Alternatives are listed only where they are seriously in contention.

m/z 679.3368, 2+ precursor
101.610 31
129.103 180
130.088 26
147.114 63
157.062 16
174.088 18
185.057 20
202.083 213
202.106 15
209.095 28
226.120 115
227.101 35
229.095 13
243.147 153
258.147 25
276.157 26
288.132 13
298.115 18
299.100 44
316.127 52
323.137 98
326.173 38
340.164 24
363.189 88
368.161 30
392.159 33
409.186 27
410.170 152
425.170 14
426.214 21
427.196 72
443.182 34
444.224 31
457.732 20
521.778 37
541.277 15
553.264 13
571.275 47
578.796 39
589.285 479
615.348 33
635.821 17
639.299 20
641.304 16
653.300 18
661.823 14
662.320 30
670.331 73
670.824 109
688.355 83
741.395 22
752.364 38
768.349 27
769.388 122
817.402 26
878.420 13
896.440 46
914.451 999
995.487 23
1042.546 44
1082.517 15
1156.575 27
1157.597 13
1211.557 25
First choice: SNNKPEVPESEK (prob. 99%)
Elemental formula: C56H92N16O23 | Theoretical neutral mass: 1356.6521 Da | Mass error: +5.1 ppm | Explained intensity: 81% | Protein match: Small, acid-soluble spore proteins, alpha/beta type (DEACI_2341, A0A8S0WP44) | Species: Acididesulfobacillus acetoxydans
Peaks accounted for: y1-H2O = 129.103; y1-NH3 = 130.088; y1 = 147.114; a2 = 174.088; b2-NH3 = 185.057; b2 = 202.083; int. NN = 229.095; int. NK = 243.147; y2-H2O = 258.147; y2 = 276.157; a3 = 288.132; b3-H2O = 298.115; b3-NH3 = 299.100; b3 = 316.127; int. PEV = 326.173; y3 = 363.189; b4-H2O = 426.214; b4-NH3 = 427.196; int. PESE = 443.182; b4 = 444.224; y8++ = 457.732; y9++ = 521.778; b5 = 541.277; y5-H2O = 571.275; y10++ = 578.796; y5 = 589.285; y11++ = 635.821; int. PEVPES = 639.299; precursor-H2O++ = 670.331; precursor-NH3++ = 670.824; y6 = 688.355; a7 = 741.395; b7-NH3 = 752.364; b7 = 769.388; y7 = 817.402; y8-H2O = 896.440; y8 = 914.451; b9 = 995.487; y9 = 1042.546; b10 = 1082.517; b11 = 1211.557

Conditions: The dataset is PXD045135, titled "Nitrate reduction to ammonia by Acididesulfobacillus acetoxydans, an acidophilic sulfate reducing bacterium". The biological material was derived from Acididesulfobacillus acetoxydans. Conditions of this sample: strain: DSM 29876; material: cells; medium: anoxic basal medium with glycerol and yeast extract; time: mid-exponential phase; treatment: nitrate as electron acceptor (20 mM nitrate). enzyme=trypsin. For these measurements the instrument was Orbitrap Exploris 480 and fragmentation was done by HCD.